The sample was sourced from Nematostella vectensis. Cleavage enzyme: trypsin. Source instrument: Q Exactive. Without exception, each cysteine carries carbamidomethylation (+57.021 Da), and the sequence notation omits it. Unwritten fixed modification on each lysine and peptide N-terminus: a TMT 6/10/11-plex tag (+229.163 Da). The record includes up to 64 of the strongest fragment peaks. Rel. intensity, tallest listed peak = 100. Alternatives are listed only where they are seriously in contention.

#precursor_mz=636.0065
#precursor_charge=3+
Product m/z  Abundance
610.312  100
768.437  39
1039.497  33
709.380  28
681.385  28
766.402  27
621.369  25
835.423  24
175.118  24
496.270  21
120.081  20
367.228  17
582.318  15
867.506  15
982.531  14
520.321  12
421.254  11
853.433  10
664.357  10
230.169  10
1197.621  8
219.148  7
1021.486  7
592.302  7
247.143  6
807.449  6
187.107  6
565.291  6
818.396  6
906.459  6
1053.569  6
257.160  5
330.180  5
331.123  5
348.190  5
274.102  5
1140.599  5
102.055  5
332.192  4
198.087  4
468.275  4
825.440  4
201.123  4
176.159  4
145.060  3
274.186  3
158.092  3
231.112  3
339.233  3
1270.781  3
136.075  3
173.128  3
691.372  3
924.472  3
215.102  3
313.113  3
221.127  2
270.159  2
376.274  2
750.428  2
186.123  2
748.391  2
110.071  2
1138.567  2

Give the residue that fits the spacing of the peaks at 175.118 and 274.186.
The distance between the peaks is 99.068, which fits the residue mass of valine (V), 99.068.

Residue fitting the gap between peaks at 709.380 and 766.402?
For a gap of 57.022, the match is glycine (G), with residue mass 57.021.

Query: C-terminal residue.
R, that is, arginine.

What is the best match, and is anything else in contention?
HENVGSADVFTVFVR (99%)

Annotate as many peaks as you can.
102.055 (immonium E), 110.071 (immonium H), 120.081 (immonium F), 145.060 (int. GS), 158.092 (y1-NH3), 173.128 (int. TV-CO), 175.118 (y1), 187.107 (int. DV-CO), 201.123 (int. TV), 215.102 (int. DV), 219.148 (int. VF-CO), 230.169 (intact tag), 247.143 (int. VF), 257.160 (y2-NH3), 274.102 (int. SAD), 274.186 (y2), 330.180 (int. VFT-H2O), 331.123 (int. GSAD), 339.233 (a1), 348.190 (int. VFT), 367.228 (b1), 421.254 (y3), 468.275 (a2), 496.270 (b2), 520.321 (y4), 582.318 (a3), 592.302 (b3-H2O), 610.312 (b3), 621.369 (y5), 681.385 (a4), 691.372 (b4-H2O), 709.380 (b4), 748.391 (b5-H2O), 750.428 (y6-H2O), 766.402 (b5), 768.437 (y6), 825.440 (a6), 835.423 (b6-H2O), 853.433 (b6), 867.506 (y7), 906.459 (b7-H2O), 924.472 (b7), 982.531 (y8), 1021.486 (b8-H2O), 1039.497 (b8), 1053.569 (y9), 1138.567 (b9), 1140.599 (y10), 1197.621 (y11)